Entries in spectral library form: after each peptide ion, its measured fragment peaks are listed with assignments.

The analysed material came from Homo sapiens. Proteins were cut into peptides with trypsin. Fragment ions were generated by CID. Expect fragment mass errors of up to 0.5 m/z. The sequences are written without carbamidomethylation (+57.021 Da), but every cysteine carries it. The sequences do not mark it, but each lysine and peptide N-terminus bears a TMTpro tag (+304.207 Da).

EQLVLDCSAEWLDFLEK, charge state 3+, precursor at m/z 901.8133
432.3 | 26
451.4 | 83 [y_1]
452.5 | 13 [y_1 isotope]
562.5 | 15 [b_2]
563.5 | 24 [y_2-NH3]
564.5 | 20
580.6 | 63 [y_2]
581.5 | 12 [y_2 isotope]
627.5 | 12
679.6 | 17
693.6 | 31 [y_3]
725.4 | 16
726.1 | 14
745.4 | 12
764.5 | 23
774.7 | 29 [b_4]
775.7 | 13 [b_4 isotope]
793.5 | 43
818.6 | 17 [b_11++]
819.2 | 31
827.5 | 18
836.5 | 12
840.8 | 16
845.3 | 100
852.6 | 14
862.8 | 16
875.0 | 35 [b_12++]
875.7 | 35
880.8 | 30
884.4 | 21
885.1 | 15
887.7 | 26 [b_5]
888.7 | 15 [b_5 isotope]
892.8 | 18
932.5 | 25
933.3 | 12
955.8 | 26 [y_5]
956.8 | 17 [y_5 isotope]
963.8 | 12
984.8 | 14 [b_6-H2O]
992.8 | 13
1006.5 | 66
1007.3 | 14
1010.6 | 27
1034.5 | 15
1039.8 | 34
1040.8 | 19
1052.3 | 13
1063.0 | 54 [b_15++]
1063.9 | 18
1068.9 | 17
1071.7 | 12 [y_15++]
1091.8 | 13
1126.9 | 24
1127.9 | 36
1159.9 | 14
1223.8 | 12
1240.9 | 27
1241.9 | 13
1352.9 | 25
1353.8 | 13
1354.9 | 17
1372.0 | 37
1450.0 | 16 [b_10]
Assignment confidence: 99%

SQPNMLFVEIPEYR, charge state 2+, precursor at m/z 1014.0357
338.3 | 31 [y_2]
392.4 | 14 [b_1]
492.5 | 8 [a_2]
502.5 | 11 [b_2-H2O]
520.5 | 36 [b_2]
547.4 | 13 [y_4-NH3]
564.4 | 57 [y_4]
677.6 | 69 [y_5]
678.5 | 9 [y_5 isotope]
731.6 | 12 [b_4]
806.6 | 26 [y_6]
807.5 | 7 [y_6 isotope]
834.7 | 7 [a_5]
862.6 | 24 [b_5]
870.1 | 10
905.6 | 33 [y_7]
925.8 | 7
947.7 | 10 [a_6]
975.8 | 50 [b_6]
981.2 | 10
983.7 | 8
984.8 | 7
987.6 | 9
992.0 | 9
993.0 | 13
996.2 | 11
998.2 | 10
999.4 | 8
1005.6 | 13
1052.8 | 40 [y_8]
1053.9 | 10 [y_8 isotope]
1080.5 | 7
1094.9 | 8 [a_7]
1100.5 | 7
1122.0 | 8
1122.9 | 39 [b_7]
1166.0 | 31 [y_9]
1175.0 | 11
1180.1 | 8
1221.9 | 31 [b_8]
1230.3 | 46
1231.2 | 32
1231.9 | 11
1297.0 | 11 [y_10]
1303.2 | 8
1351.0 | 72 [b_9]
1352.1 | 7 [b_9 isotope]
1464.1 | 79 [b_10]
1465.1 | 8 [b_10 isotope]
1508.1 | 100 [y_12]
1509.1 | 18 [y_12 isotope]
1619.1 | 9 [y_13-NH3]
1636.1 | 16 [y_13]
1690.3 | 15 [b_12]
1723.2 | 8
1798.2 | 13
1866.3 | 18
1867.3 | 31
1868.3 | 15
1869.4 | 10
1870.4 | 18
1871.3 | 25
1872.3 | 30
1873.3 | 26
Assignment confidence: 99%

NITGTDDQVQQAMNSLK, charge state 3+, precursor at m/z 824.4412
451.5 | 74 [y_1]
452.4 | 13 [y_1 isotope]
532.5 | 7 [b_2]
539.7 | 5
548.4 | 5 [y_7++]
564.6 | 42 [y_2]
565.5 | 6 [y_2 isotope]
566.2 | 5
575.7 | 4 [b_8++]
603.6 | 8 [y_8-H2O++]
612.6 | 6 [y_8++]
616.1 | 5 [b_9-H2O++]
617.0 | 7
625.2 | 21 [b_9++]
633.6 | 13 [b_3]
651.6 | 19 [y_3]
652.6 | 6 [y_3 isotope]
666.6 | 11
689.5 | 11
710.7 | 5
723.5 | 21
744.8 | 6
747.6 | 8 [y_4-H2O]
748.6 | 13 [y_4-NH3]
749.6 | 5 [y_4-NH3 isotope]
753.3 | 33 [b_11++]
765.7 | 26 [y_4]
766.7 | 9 [y_4 isotope]
779.3 | 5
780.2 | 10
788.6 | 98 [b_12++]
789.2 | 100
790.9 | 6
792.6 | 8
807.2 | 6
813.1 | 19
854.4 | 27 [b_13++]
862.0 | 17
878.7 | 6
879.8 | 13 [y_5-NH3]
880.6 | 7 [y_5-NH3 isotope]
896.7 | 20 [y_5]
897.7 | 12 [y_5 isotope]
902.3 | 5 [b_14-H2O++]
903.9 | 81
911.4 | 17 [b_14++ or y_14-H2O++]
936.8 | 9
945.9 | 41 [b_15-H2O++]
946.6 | 9
950.7 | 5 [y_6-NH3]
954.9 | 90 [b_15++]
955.7 | 16
967.8 | 9 [y_6]
968.8 | 4 [y_6 isotope]
993.5 | 7
1002.5 | 42 [b_16-H2O++]
1003.3 | 7
1011.5 | 9 [b_16++]
1095.8 | 5 [y_7]
1149.8 | 8 [b_8]
1248.9 | 22 [b_9]
1249.9 | 11 [b_9 isotope]
1377.0 | 8
1378.0 | 8
Assignment confidence: 99%

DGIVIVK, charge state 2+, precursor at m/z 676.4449
420.4 | 39 [b_1]
451.4 | 99 [y_1]
452.4 | 13 [y_1 isotope]
477.3 | 18 [b_2]
510.0 | 12
548.2 | 13
550.5 | 59 [y_2]
561.2 | 11
562.6 | 17
564.4 | 13
590.5 | 56 [b_3]
601.1 | 10
604.1 | 10
619.2 | 18
621.0 | 12
628.6 | 25
634.1 | 17
635.2 | 10
643.8 | 16
644.6 | 36
645.8 | 29
649.0 | 100
649.8 | 10
651.6 | 10
653.0 | 16
655.2 | 40
659.7 | 12
661.1 | 30
663.7 | 40 [y_3]
664.5 | 27
666.6 | 17
667.6 | 52 [precursor-H2O++]
668.5 | 16
689.6 | 34 [b_4]
714.7 | 24
724.3 | 67
737.3 | 13
745.4 | 20
751.1 | 17
754.0 | 13
762.7 | 51 [y_4]
764.6 | 11
771.8 | 13
802.7 | 45 [b_5]
805.0 | 11
812.7 | 81
845.3 | 11
847.8 | 12
875.8 | 12 [y_5]
901.8 | 50 [b_6]
932.8 | 43 [y_6]
933.9 | 13 [y_6 isotope]
934.9 | 19
936.5 | 11
1048.1 | 20
1168.1 | 10
1191.0 | 17
1192.0 | 39
1193.0 | 32
1194.0 | 13
1195.0 | 36
1196.0 | 37
1197.0 | 34
1198.0 | 29
Assignment confidence: 99%

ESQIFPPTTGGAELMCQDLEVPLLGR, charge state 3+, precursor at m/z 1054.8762
555.5 | 79 [y_5]
556.5 | 19 [y_5 isotope]
649.6 | 3 [b_3]
654.5 | 23 [y_6]
655.6 | 11 [y_6 isotope]
745.7 | 4
762.6 | 15 [b_4]
763.6 | 6
783.6 | 7 [y_7]
867.4 | 5
876.6 | 3
908.7 | 7
909.7 | 92 [b_5]
910.7 | 29 [b_5 isotope]
911.7 | 3
980.3 | 3 [y_18++]
985.5 | 3
1006.9 | 3
1034.9 | 5
1038.6 | 3
1108.9 | 8
1127.7 | 9 [y_21++]
1128.3 | 9
1134.4 | 4 [b_18++]
1139.9 | 3 [y_10]
1142.0 | 3
1146.6 | 5
1173.0 | 3
1189.8 | 3
1191.2 | 12
1201.1 | 3
1201.9 | 4
1204.8 | 7 [b_8]
1206.0 | 5 [b_8 isotope]
1243.9 | 3
1246.9 | 3
1255.6 | 30 [b_20++]
1256.5 | 6
1291.2 | 3
1295.9 | 6 [b_21-H2O++]
1296.5 | 7
1300.0 | 4
1303.9 | 4
1305.2 | 100
1306.0 | 25
1307.0 | 5
1358.9 | 3
1410.1 | 5
1466.4 | 9 [b_24++]
1467.1 | 22
1467.7 | 7
1471.9 | 3
1472.9 | 3 [b_12-H2O]
1491.1 | 3
1601.0 | 15
1602.0 | 13
1603.0 | 4
1700.1 | 25
1701.1 | 22
1702.1 | 8
1733.3 | 3
1847.2 | 4
1848.1 | 3
1865.2 | 3
Assignment confidence: 99%

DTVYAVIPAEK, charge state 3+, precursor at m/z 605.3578
298.3 | 3
366.0 | 2
375.0 | 82 [y_4++]
428.0 | 9 [b_5++]
431.5 | 7 [y_5++]
450.5 | 1
451.5 | 14 [y_1]
452.5 | 3 [y_1 isotope]
477.5 | 85 [b_6++]
478.5 | 3
508.5 | 2
516.7 | 2
517.4 | 2
520.3 | 2
527.0 | 3
534.1 | 100 [b_7++]
535.0 | 6
552.7 | 2
562.4 | 2
564.4 | 1
576.3 | 2
579.4 | 2
580.5 | 11 [y_2]
581.6 | 3 [y_2 isotope]
582.8 | 5
583.7 | 1
593.8 | 2
594.7 | 1
596.7 | 1
618.3 | 2
619.4 | 1
626.5 | 2
627.2 | 1
633.3 | 2
644.8 | 1
651.5 | 4 [y_3]
652.4 | 2 [y_3 isotope]
653.8 | 3
654.5 | 1
657.2 | 1
674.0 | 2
676.5 | 1
682.7 | 7 [b_10++]
683.4 | 2
712.7 | 2
730.6 | 2 [y_4-H2O]
747.8 | 3
748.6 | 74 [y_4]
749.6 | 31 [y_4 isotope]
750.5 | 3
777.6 | 1
854.6 | 5 [b_5]
855.6 | 2 [b_5 isotope]
862.7 | 1
953.7 | 10 [b_6]
954.7 | 6 [b_6 isotope]
1066.1 | 1
1066.9 | 25 [b_7]
1067.9 | 19 [b_7 isotope]
1068.9 | 2
Assignment confidence: 99%